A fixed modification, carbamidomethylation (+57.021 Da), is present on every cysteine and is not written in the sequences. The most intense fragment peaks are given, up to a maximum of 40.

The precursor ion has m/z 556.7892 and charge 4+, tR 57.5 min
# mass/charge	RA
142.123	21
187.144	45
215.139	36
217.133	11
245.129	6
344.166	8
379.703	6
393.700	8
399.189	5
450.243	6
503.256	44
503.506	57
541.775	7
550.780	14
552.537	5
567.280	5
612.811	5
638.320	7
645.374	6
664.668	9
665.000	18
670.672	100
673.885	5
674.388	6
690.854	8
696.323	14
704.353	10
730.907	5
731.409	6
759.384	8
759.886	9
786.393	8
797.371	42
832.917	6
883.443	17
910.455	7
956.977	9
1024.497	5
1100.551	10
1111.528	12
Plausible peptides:
- ITPFTFHGVISNITEM(diox)KEK - highly likely, 90%
Modifications: dioxidation on M16; Chemical formula: C100H158N24O31S; Calculated monoisotopic mass: 2223.1246 Da; Precursor mass error: +1.4 ppm; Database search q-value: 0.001; From protein: Zinc finger protein sdc-3 (sdc-3, P34706); Protein positions: 1910-1928; Measured neutral mass: 2223.128 Da; Order taken from the database: G8-V9, M16-K19
Peak identities: 187.144 is a_2 | 215.139 is b_2 | 217.133 is internal-PF-CO | 245.129 is internal-PF | 399.189 is y_6++ | 503.256 is y_17++++ | 503.506 is y_17++++ M+1 | 552.537 is precursor-NH3++++ | 567.280 is y_4 | 612.811 is y_10++ | 638.320 is y_16+++ | 670.672 is y_17+++ | 690.854 is y_12++ | 696.323 is y_5 | 704.353 is y_18+++ | 759.384 is y_13++ | 759.886 is y_13++ M+1 | 797.371 is y_6 | 832.917 is y_14++ | 883.443 is y_15++ | 910.455 is y_7 | 956.977 is y_16++ | 1024.497 is y_8 | 1111.528 is y_9

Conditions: Sample organism: Caenorhabditis elegans. Recorded for this sample: treatment: BS3 cross-linking; dose: 0.5 mM BS3; extract: in-gel trypsin digest of cross-linked bands. Enzyme: trypsin. Tandem mass spectra were obtained on Orbitrap Ascend.